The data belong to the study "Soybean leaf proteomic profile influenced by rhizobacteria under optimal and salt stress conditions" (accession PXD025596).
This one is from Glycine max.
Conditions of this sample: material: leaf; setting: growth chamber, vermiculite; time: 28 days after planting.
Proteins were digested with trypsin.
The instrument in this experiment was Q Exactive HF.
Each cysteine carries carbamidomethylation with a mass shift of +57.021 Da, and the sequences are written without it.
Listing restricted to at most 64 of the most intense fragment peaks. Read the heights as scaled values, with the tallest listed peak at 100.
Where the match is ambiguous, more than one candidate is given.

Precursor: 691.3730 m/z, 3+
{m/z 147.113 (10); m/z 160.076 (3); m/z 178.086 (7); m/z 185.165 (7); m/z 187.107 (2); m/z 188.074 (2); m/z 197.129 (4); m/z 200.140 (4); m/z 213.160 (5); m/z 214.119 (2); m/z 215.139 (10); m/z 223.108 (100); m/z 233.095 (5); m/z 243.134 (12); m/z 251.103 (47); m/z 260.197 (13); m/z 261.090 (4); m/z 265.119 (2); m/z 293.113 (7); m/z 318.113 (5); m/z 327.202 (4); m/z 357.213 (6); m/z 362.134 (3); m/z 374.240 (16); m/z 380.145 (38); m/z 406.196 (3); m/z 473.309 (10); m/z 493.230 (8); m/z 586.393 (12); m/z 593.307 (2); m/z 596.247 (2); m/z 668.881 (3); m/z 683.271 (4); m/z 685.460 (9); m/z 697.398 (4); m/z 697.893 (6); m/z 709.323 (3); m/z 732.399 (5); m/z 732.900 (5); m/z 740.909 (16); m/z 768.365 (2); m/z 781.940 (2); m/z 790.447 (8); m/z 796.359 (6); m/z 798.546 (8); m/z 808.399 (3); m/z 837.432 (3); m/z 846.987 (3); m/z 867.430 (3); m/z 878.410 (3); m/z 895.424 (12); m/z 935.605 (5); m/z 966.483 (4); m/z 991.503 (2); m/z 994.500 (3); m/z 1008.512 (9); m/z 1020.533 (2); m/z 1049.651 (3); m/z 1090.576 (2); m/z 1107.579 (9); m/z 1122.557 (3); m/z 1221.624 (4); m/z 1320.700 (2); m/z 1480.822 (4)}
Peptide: SYELVSGGTENHLVLVNLK (prob. 0.99)
Mods: none
Calculated monoisotopic mass: 2071.0950 Da
Protein match: Serine hydroxymethyltransferase (LOC100499634, A0A0R4J3Y9)
Order taken from the database: S1-Y2, G8-E10
Peak identities: a2 223.11; b2 251.10; b3 380.15; y3 374.24; y14^2+ 740.91; y2 260.20; EL internal 243.13; y5 586.39; EL-CO internal 215.14; y1 147.11; y4 473.31; y6 685.46; b4 493.23; y15^2+ 790.45; y7 798.55; YE internal 293.11; LV-CO internal 185.17; y3-NH3 357.21; b2-H2O 233.10; y14-NH3^2+ 13C 732.90; y14-NH3^2+ 732.40; y8 935.61; LV internal 213.16; y13^2+ 697.40; LVN internal 327.20; y14 1480.82; y9 1049.65; y16^2+ 846.99; b3-H2O 362.13; y12^2+ 668.88; YEL internal 406.20; VS internal 187.11; VN internal 214.12; YE-CO internal 265.12